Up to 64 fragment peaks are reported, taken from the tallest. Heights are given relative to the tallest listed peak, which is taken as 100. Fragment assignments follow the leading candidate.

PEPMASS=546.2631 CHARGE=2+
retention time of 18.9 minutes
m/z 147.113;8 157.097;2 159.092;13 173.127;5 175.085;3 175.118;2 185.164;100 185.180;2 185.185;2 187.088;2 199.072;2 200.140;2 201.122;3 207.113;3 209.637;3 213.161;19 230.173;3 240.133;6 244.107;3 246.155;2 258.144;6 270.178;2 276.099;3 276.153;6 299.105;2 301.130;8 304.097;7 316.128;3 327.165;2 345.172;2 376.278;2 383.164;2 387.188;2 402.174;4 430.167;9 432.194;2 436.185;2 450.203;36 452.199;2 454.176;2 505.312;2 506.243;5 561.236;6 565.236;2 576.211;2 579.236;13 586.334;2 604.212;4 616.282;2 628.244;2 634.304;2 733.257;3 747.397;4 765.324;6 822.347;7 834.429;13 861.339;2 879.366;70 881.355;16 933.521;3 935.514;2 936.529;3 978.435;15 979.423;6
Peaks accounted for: y1 (147.113), internal VG (157.097), imm(W) (159.092), a2 (185.164), b2 (213.161), internal GW (244.107), y2-H2O (258.144), b3 (270.178), internal EC(+71.04)-CO (276.099), y2 (276.153), internal GGW (301.130), internal EC(+71.04) (304.097), internal WE (316.128), y5 2+ (383.164), y3-H2O (432.194), y3 (450.203), y4-H2O (561.236), y4 (579.236), y5 (765.324), y6 (822.347), y7-H2O (861.339), y7 (879.366), y8 (978.435)
Shortlist:
1. IVGGWEC(+71.04)EK - 0.90
Modifications: propionamide on C7
Elemental formula: C48H74N12O15S
Theoretical neutral mass: 1090.5117 Da
Bonds covered: 8 of 8
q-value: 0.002
Neutral mass: 1090.512 Da

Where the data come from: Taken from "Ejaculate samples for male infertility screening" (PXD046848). The sample is from Homo sapiens. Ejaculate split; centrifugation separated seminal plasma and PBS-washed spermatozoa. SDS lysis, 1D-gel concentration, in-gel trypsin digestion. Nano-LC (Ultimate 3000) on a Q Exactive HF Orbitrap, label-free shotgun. Experimental condition: material: seminal plasma; clinical group: healthy normozoospermic fertile. Proteins were digested with trypsin. Recorded on Q Exactive HF.